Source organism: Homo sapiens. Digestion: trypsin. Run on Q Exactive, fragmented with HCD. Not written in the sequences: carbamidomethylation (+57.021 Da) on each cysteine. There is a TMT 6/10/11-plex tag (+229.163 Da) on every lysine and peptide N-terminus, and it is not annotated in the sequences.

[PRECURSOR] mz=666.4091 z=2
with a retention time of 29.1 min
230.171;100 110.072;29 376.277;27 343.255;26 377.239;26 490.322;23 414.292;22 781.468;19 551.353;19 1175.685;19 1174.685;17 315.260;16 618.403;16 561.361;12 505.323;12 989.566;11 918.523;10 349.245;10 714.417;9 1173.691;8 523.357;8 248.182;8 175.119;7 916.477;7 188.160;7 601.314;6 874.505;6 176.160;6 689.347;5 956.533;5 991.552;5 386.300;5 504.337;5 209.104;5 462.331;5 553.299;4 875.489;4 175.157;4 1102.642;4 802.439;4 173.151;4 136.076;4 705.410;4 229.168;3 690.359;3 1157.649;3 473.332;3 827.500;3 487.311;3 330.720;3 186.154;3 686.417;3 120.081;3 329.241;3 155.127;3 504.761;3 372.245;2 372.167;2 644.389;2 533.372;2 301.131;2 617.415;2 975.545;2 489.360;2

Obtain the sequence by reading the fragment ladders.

Taking the precursor at m/z 666.4091 with its charge of 2+, we get a neutral mass of 1330.804 Da.

y series (read from the C-terminus; start 19.018, water plus a proton):
y1 376.277: +357.259 = K(+229.16)
y2 505.323: +129.046 = E
y3 618.403: +113.080 = L/I
y4 781.468: +163.065 = Y
y5 918.523: +137.055 = H
y6 989.566: +71.043 = A
Step from the last y ion to MH+: 342.24 = L/I with the terminal +229.16

b ladder as read from the N-terminus, with a proton (1.007) as the base:
b1 343.255: +342.248 = L/I with the terminal +229.16
b2 414.292: +71.037 = A
b3 551.353: +137.061 = H
b4 714.417: +163.064 = Y
b5 827.500: +113.083 = L/I
What is left from the last b ion to MH+ less water: 486.30 = a gap that may be E + K(+229.16) (this step gives no order)

Peptide: LAHYLEK | calculated mass: 1330.801 Da. Telling L from I takes more than these masses.

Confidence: 99%
Fragment matches: 376.277: y1, 505.323: y2, 618.403: y3, 781.468: y4, 918.523: y5, 989.566: y6, 343.255: b1, 414.292: b2, 551.353: b3, 714.417: b4, 827.500: b5, 487.311: y2-H2O, 315.260: a1, 386.300: a2, 523.357: a3, 686.417: a4, 209.104: internal AH, 301.131: internal HY, 372.167: internal AHY, 110.072: immonium H, 136.076: immonium Y, 230.171: tag ion